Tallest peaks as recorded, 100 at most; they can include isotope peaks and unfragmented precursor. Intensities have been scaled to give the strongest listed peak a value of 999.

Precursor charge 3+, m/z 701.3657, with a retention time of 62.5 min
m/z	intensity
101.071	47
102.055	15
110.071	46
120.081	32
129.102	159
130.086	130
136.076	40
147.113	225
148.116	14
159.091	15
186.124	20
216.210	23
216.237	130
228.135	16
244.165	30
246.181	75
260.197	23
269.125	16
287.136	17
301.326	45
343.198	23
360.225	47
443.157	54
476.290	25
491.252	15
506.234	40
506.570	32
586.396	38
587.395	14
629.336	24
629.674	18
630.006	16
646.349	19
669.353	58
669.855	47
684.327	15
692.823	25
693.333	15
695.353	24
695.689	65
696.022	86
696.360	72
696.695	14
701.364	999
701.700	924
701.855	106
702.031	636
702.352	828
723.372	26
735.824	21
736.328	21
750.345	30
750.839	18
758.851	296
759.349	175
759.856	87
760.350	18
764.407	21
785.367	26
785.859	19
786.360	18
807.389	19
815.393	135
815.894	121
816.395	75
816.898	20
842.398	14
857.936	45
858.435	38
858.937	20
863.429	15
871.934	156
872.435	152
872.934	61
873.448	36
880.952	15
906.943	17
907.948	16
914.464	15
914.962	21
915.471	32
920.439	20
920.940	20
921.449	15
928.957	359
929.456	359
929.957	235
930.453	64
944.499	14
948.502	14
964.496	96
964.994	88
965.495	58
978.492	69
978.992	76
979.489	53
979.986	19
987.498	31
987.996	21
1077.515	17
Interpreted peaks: 147.113 [y1 +K]; 246.181 [y2 +V]; 360.225 [y3 +N]; 586.396 [y5 +LL]; 764.407 [y12++]; 629.336 [y15+++ +MAR]; 491.252 [b8++]; 758.851 [b12++]; 815.393 [b13++ +L]; 871.934 [b14++ +L]; 928.957 [b15++ +N]; 978.492 [b16++ +V]; 129.102 [y1-H2O]; 130.086 [y1-NH3]; 343.198 [y3-NH3]; 807.389 [b7-H2O]; 692.823 [b11-NH3++]; 750.345 [b12-NH3++]; 863.429 [b14-NH3++]; 920.439 [b15-NH3++]; 695.353 [parent-H2O+++]; 695.689 [parent-NH3+++]; 701.364 [parent+++]; 228.135 [internal LN]; 101.071 [imm Q]; 102.055 [imm E]; 110.071 [imm H]; 136.076 [imm Y]; 148.116 [y1 M+1]; 587.395 [y5 M+1]; 629.674 [y15+++ M+1]; 630.006 [y15+++ M+2]; 696.022 [parent-NH3+++ M+1]; 696.360 [parent-NH3+++ M+2]; 696.695 [parent-NH3+++ M+3]; 701.700 [parent+++ M+1]; 702.031 [parent+++ M+2]; 759.349 [b12++ M+1]; 759.856 [b12++ M+2]; 815.894 [b13++ M+1]; 816.395 [b13++ M+2]; 816.898 [b13++ M+3]; 872.435 [b14++ M+1]; 872.934 [b14++ M+2]; 920.940 [b15-NH3++ M+1]; 921.449 [b15-NH3++ M+2]; 929.456 [b15++ M+1]; 929.957 [b15++ M+2]; 930.453 [b15++ M+3]; 978.992 [b16++ M+1]; 979.489 [b16++ M+2]; 979.986 [b16++ M+3]
Top candidate: SEMARHLREYQDLLNVK [0.99]
Modified residues: none | Chemical formula: C90H148N28O28S | Share of listed intensity explained: 73% | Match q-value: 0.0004 | Precursor neutral mass: 2101.075 Da | Order not shown by the fragments: S1-E2, M3-R5, H6-R8, E9-D12

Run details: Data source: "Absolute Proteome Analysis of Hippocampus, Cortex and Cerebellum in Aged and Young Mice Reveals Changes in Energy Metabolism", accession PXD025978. The analysed material came from Mus musculus. The peptides result from digestion with trypsin. MS instrument: Q Exactive HF | fragmentation: HCD.